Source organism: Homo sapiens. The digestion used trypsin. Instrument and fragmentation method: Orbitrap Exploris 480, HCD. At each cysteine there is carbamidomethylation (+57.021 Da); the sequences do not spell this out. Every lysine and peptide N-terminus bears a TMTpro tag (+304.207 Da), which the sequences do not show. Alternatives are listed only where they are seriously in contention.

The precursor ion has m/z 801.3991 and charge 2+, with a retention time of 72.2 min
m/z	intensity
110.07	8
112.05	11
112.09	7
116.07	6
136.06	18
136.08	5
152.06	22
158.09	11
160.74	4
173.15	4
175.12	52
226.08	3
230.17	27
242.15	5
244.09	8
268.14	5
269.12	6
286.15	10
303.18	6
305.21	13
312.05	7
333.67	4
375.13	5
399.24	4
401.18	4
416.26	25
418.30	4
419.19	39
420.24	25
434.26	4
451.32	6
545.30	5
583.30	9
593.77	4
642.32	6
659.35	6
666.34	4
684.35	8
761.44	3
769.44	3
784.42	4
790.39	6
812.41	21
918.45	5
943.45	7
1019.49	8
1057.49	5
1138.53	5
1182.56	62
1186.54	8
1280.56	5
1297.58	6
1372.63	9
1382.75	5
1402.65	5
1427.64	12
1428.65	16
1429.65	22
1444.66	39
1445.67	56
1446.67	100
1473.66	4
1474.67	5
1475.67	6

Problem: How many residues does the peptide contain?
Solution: The peptide has 10 residues.

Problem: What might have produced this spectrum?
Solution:
- DYTQMNELQR - 0.99

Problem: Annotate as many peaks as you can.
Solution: 112.09 Imm-R-NH3; 136.08 Imm-Y; 158.09 y1-NH3; 175.12 y1; 286.15 y2-NH3; 303.18 y2; 305.21 cleaved tag; 375.13 int(MNE); 399.24 y3-NH3; 416.26 y3; 420.24 b1; 545.30 y4; 583.30 b2; 642.32 y5-NH3; 659.35 y5; 666.34 b3-H2O; 684.35 b3; 784.42 a4; 790.39 y6; 812.41 b4; 918.45 y7; 943.45 b5; 1019.49 y8; 1057.49 b6; 1182.56 y9; 1186.54 b7

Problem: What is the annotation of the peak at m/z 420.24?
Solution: Peak m/z 420.24 -> b1: the first residue (D), charge 1+.

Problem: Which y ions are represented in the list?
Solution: y1, y2, y3, y4, y5, y6, y7, y8 and y9.

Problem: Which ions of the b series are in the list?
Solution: b1, b2, b3, b4, b5, b6 and b7.